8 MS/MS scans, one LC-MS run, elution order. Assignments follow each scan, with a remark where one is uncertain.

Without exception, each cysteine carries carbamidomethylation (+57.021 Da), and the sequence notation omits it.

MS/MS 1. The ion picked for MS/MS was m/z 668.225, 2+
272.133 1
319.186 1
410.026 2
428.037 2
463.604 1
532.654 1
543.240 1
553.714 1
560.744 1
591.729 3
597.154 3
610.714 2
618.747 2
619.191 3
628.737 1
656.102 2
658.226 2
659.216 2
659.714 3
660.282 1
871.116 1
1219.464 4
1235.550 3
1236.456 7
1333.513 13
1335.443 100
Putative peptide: DRDGY[Phospho]SY[Phospho]GSR 0.20 / DRDGY[Phospho]S[Phospho]YGSR 0.10 / DRDGY[Phospho]SYGS[Phospho]R 0.10 / DRDGYS[Phospho]Y[Phospho]GSR 0.05
Identified fragments (top candidate): 532.65 (y8²⁺) | 610.71 (y9²⁺) | 272.13 (b2) | 659.22 (precursor-H2O²⁺) | 659.71 (precursor-NH3²⁺) | 1335.44 (precursor)

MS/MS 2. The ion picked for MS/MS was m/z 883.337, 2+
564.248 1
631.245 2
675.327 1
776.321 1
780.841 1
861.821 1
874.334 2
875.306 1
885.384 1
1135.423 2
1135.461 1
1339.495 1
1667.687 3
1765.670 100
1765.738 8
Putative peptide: THSTHPDDEDSGPY[Phospho]K 0.65 / THSTHPDDEDS[Phospho]GPYK 0.25
Identified fragments (top candidate): 631.25 (y5) | 875.31 (y7) | 1339.50 (y11) | 564.25 (b5) | 776.32 (b7) | 1135.42 (b10) | 874.33 (precursor-H2O²⁺)

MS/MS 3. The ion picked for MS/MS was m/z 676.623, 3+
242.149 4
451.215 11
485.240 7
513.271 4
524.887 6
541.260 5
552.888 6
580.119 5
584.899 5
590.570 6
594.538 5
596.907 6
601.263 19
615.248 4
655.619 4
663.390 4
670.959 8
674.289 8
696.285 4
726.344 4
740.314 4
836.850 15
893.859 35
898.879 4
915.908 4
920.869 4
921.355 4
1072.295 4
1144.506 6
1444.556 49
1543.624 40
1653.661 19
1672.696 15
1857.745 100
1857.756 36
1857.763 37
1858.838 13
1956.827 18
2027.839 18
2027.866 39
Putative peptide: AVADQVY[Phospho]GDQDM[Oxidation]HEVVR 0.99
PTMs: phosphorylation on Y7 and oxidation on M12
Identified fragments: 451.22 (y7²⁺) | 1144.51 (y9) | 601.26 (y10²⁺) | 1444.56 (y11) | 1543.62 (y12) | 893.86 (y14²⁺) | 1857.75 (y15) | 1956.83 (y16) | 242.15 (b3) | 485.24 (b5) | 1653.66 (y13-H2O) | 920.87 (y15-NH3²⁺) | 2027.84 (precursor)

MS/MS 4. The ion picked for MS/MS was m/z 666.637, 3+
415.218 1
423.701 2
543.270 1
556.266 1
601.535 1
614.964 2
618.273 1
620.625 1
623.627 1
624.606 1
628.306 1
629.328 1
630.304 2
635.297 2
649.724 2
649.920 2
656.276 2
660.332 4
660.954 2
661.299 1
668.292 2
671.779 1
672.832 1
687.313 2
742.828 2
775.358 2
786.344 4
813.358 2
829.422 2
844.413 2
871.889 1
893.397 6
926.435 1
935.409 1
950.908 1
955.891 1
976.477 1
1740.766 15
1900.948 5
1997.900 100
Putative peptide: KEPVDEDLY[Phospho]PEHYRK 0.90
PTMs: phosphorylation on Y9
Identified fragments: 829.42 (y6) | 415.22 (y6²⁺) | 1740.77 (y13) | 935.41 (y14²⁺) | 813.36 (b7) | 926.44 (b8) | 660.95 (precursor-NH3³⁺) | 1997.90 (precursor)

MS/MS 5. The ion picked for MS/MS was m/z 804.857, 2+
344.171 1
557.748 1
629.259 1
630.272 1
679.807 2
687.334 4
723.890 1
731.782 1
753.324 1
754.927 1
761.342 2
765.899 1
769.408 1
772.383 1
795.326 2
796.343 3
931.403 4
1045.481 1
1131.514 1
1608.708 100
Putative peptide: SYVEAQEDY[Phospho]LRR 0.90
PTMs: phosphorylation on Y9
Identified fragments: 687.33 (y4) | 931.40 (y6) | 630.27 (y9²⁺) | 679.81 (y10²⁺) | 761.34 (y11²⁺) | 796.34 (precursor-NH3²⁺) | 1608.71 (precursor)

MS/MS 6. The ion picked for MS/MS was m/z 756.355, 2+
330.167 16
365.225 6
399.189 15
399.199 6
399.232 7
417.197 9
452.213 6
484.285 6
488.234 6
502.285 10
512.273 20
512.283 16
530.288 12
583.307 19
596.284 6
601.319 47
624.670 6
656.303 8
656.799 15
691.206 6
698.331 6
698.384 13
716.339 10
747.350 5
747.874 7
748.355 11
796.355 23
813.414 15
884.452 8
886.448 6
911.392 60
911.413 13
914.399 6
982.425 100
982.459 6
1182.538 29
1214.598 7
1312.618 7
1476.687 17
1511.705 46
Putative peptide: SLESLADGGSAS[Phospho]PIK 0.75 / SLESLADGGS[Phospho]ASPIK 0.15
Identified fragments (top candidate): 796.36 (y8) | 911.39 (y9) | 982.43 (y10) | 1182.54 (y12) | 656.30 (y13²⁺) | 330.17 (b3) | 417.20 (b4) | 530.29 (b5) | 601.32 (b6) | 716.34 (b7) | 698.38 (y8-H3PO4) | 813.41 (y9-H3PO4) | 884.45 (y10-H3PO4) | 399.19 (b4-H2O) | 512.27 (b5-H2O) | 583.31 (b6-H2O) | 698.33 (b7-H2O) | 502.29 (a5) | 747.35 (precursor-H2O²⁺) | 1511.71 (precursor)

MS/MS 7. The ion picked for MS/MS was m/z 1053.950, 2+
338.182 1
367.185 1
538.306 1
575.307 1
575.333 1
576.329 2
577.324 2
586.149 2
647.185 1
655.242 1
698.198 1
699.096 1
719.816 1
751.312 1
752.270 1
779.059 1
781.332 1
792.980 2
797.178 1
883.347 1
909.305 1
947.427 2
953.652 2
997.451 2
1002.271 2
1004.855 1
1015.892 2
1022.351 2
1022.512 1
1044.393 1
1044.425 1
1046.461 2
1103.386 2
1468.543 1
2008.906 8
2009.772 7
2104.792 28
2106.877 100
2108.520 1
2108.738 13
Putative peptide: ISHSLY[Phospho]SGIEGLDES[Phospho]PSR 0.65 / ISHSLY[Phospho]SGIEGLDESPS[Phospho]R 0.15
Identified fragments (top candidate): 655.24 (y5) | 883.35 (y7) | 338.18 (b3) | 538.31 (b5) | 781.33 (b6) | 752.27 (y6-H2O) | 2106.88 (precursor)

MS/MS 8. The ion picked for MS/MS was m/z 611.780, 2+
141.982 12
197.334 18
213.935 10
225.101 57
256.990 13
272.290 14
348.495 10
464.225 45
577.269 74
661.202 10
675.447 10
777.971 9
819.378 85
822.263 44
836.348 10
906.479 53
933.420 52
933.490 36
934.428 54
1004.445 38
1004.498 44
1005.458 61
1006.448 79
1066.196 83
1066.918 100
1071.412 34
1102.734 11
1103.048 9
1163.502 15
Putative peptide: AFADSSY[Phospho]LLR 0.45 / AFADSS[Phospho]YLLR 0.25 / AFADS[Phospho]SYLLR 0.20
Identified fragments (top candidate): 933.42 (y7) | 1004.45 (y8) | 822.26 (b7) | 934.43 (y7 isotope)

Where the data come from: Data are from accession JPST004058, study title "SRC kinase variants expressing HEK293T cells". Organism(s): Homo sapiens. Lysate digested with EasyPep Mini kit; phosphopeptides enriched with High-Select TiO2 kit; LC-MS/MS. Sample conditions: strain: HEK293T; material: cell lysate; extract: TiO2 phosphopeptide enrichment. Proteins were proteolysed with trypsin.